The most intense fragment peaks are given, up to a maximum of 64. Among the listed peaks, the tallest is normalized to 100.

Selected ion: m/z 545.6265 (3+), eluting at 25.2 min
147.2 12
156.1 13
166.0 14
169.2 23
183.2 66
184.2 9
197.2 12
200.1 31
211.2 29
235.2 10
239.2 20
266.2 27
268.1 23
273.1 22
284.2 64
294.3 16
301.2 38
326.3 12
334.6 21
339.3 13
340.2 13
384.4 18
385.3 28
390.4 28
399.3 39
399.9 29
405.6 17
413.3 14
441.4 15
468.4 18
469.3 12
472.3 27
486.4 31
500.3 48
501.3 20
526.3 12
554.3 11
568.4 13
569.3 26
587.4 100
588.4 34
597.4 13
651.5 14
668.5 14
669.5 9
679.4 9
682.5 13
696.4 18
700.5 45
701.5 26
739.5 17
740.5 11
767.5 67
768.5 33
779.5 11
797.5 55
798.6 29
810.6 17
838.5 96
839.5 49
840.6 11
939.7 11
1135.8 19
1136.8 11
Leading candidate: AQYHPVAAPLTTTHK - secure
Modified residues: none; Formula: C74H115N21O21; Calculated mass: 1633.8576 Da; Bond coverage: 12 of 14; Protein: Crh-like protein (FOXG_05950, A0A0J9WLB1); Protein's organism: Fusarium oxysporum; Observed mass: 1633.858 Da
Peaks accounted for:
147.2 12 y1
156.1 13 unknown
166.0 14 unknown
169.2 23 unknown
183.2 66 b2-NH3
184.2 9 unknown
197.2 12 unknown
200.1 31 b2
211.2 29 unknown
235.2 10 unknown
239.2 20 unknown
266.2 27 unknown
268.1 23 unknown
273.1 22 unknown
284.2 64 y2
294.3 16 y5^2
301.2 38 unknown
326.3 12 unknown
334.6 21 unknown
339.3 13 unknown
340.2 13 unknown
384.4 18 b7^2
385.3 28 y3
390.4 28 unknown
399.3 39 y7^2
399.9 29 unknown
405.6 17 unknown
413.3 14 unknown
441.4 15 unknown
468.4 18 b9^2
469.3 12 unknown
472.3 27 a4
486.4 31 y4
500.3 48 b4
501.3 20 b4+i
526.3 12 unknown
554.3 11 unknown
568.4 13 y11^2
569.3 26 y5-H2O or a5
587.4 100 y5
588.4 34 y5+i
597.4 13 b5
651.5 14 unknown
668.5 14 unknown
669.5 9 unknown
679.4 9 b6-NH3
682.5 13 y6-H2O
696.4 18 b6
700.5 45 y6
701.5 26 y6+i
739.5 17 unknown
740.5 11 unknown
767.5 67 b7
768.5 33 b7+i
779.5 11 y7-H2O
797.5 55 y7
798.6 29 y7+i
810.6 17 unknown
838.5 96 b8
839.5 49 b8+i
840.6 11 unknown
939.7 11 y9
1135.8 19 y11
1136.8 11 y11+i

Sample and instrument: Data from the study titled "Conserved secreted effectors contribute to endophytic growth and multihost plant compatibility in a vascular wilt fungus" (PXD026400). In terms of species, the sample is from Fusarium oxysporum f. sp. lycopersici 4287. Apoplastic fluid or culture filtrate concentrated on 3 kDa cutoff Amicon columns, separated by SDS-PAGE, gel pieces excised and in-gel trypsin digested; LC-MS/MS on LTQ Orbitrap Elite. Experimental condition: strain: 4287; extract: secreted proteins, 3 kDa cutoff concentrate, in-gel trypsin digest. Proteolysis was carried out with trypsin. Acquired on LTQ Orbitrap Elite. Fragment masses are of low resolution, good to about 0.5 m/z.